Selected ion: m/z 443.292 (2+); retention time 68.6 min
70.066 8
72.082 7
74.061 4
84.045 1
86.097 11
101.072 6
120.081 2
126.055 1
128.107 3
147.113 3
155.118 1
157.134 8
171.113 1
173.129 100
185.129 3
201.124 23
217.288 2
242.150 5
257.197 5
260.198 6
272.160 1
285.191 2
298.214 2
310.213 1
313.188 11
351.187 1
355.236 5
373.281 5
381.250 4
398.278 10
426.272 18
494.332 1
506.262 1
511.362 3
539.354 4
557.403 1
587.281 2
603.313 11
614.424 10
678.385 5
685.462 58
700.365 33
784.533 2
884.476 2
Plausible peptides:
1. TVAGLALIK [high]
Formula: C41H76N10O11
Matched intensity: 67%
Cleavages seen: 7 of 8
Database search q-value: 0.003
Species: Homo sapiens
Stretches of unproven order: L5-A6
Assignments:
y1: 147.113
y2: 260.198
y3: 373.281
y5: 557.403
y6: 614.424
y7: 685.462
y8: 784.533
b2: 201.124
b3: 272.160
a1: 74.061
a2: 173.129
int(LA-CO): 157.134
int(VA): 171.113
int(LA): 185.129
int(AGL): 242.150
int(LAL): 298.214
int(AGLA): 313.188
int(GLAL): 355.236
imm. V: 72.082
imm. L/I: 86.097

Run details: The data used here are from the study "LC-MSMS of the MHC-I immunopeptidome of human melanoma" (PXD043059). This sample is of Homo sapiens origin. Sample conditions: extract: MHC class I immunoprecipitated peptides. These peptides were analyzed without prior protease digestion. Instrument used: orbitrap.